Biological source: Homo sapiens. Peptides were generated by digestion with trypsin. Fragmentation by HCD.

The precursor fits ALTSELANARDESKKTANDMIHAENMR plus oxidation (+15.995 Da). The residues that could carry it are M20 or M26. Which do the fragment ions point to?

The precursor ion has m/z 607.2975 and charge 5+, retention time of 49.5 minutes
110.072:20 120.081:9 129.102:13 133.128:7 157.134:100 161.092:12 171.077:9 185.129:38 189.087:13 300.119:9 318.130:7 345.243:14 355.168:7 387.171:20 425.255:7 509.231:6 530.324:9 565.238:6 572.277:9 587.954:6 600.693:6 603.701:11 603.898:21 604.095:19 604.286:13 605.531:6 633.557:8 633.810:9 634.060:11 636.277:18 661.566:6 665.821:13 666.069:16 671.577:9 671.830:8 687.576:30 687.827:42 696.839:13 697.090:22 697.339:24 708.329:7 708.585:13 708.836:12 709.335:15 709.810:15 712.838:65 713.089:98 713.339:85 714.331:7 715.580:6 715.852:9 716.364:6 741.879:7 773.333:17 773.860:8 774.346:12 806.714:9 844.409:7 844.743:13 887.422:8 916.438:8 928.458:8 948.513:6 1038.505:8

The ion evidence from y6++ at 387.171, y5 at 636.277 and y6 at 773.333 matches a modified M26 and not a modification on M20. With the modification at M26, the peptide reads ALTSELANARDESKKTANDMIHAENM[Oxidation]R.

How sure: confident
Ions assigned: y4 at 565.238, y5 at 636.277, y6 at 773.333, y6++ at 387.171, y8++ at 509.231, y12++ at 709.810, y13++ at 773.860, y15+++ at 587.954, y21+++ at 806.714, y22+++ at 844.409, y23+++ at 887.422, y24+++ at 916.438, b2 at 185.129, y5-CH4SO at 572.277, y6-CH4SO at 709.335, a2 at 157.134, parent-H2O^5 at 603.701, parent-NH3^5 at 603.898, int(TSE-H2O) at 300.119, int(TSE) at 318.130, immonium H at 110.072, parent-NH3^5 iso1 at 604.095, y22+++ iso1 at 844.743